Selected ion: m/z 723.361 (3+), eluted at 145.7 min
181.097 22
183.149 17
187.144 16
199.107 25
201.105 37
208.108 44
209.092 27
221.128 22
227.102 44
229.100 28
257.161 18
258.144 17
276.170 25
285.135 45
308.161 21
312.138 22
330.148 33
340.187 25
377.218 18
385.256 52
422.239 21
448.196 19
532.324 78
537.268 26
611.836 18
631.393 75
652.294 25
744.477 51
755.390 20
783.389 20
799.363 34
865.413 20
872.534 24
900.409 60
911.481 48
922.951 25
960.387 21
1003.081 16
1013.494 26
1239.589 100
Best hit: QPVPMTFKPEITFDDFQK - 90%
Explained intensity: 47% | Cleavages seen: 7 of 17 | Order not shown by the fragments: Q1-P4, M5-K8, P9-E10, D15-K18
Peak assignments: b_2-H2O (208.108), b_2-NH3 (209.092), y_2-H2O (257.161), y_2-NH3 (258.144), b_3-NH3 (308.161), internal PMT-H2O (312.138), internal PMT (330.148), internal PEI (340.187), internal TFK (377.218), b_4 (422.239), y_4 (537.268), y_5 (652.294), b_7-H2O (783.389), y_6 (799.363), b_15-NH3++ (865.413), y_7 (900.409), b_8-H2O (911.481), y_8 (1013.494), y_10 (1239.589)
Looks chimeric with: FHYYEGYSM[Oxidation]TQIVFPIR [z=3] - b_2 (285.135), y_3 (385.256), b_3 (448.196), y_4 (532.324), y_5 (631.393), y_6 (744.477), y_7 (872.534), b_7 (960.387)

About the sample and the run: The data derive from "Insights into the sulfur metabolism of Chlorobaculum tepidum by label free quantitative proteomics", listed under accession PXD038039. The biological material was derived from Chlorobaculum tepidum TLS. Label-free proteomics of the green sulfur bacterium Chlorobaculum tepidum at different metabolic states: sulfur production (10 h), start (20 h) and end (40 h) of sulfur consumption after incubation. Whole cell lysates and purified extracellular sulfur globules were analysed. Conditions of this sample: material: whole cell lysate; time: 40 hours post incubation. The protein sample was treated with trypsin for digestion. Peptide fragmentation: HCD.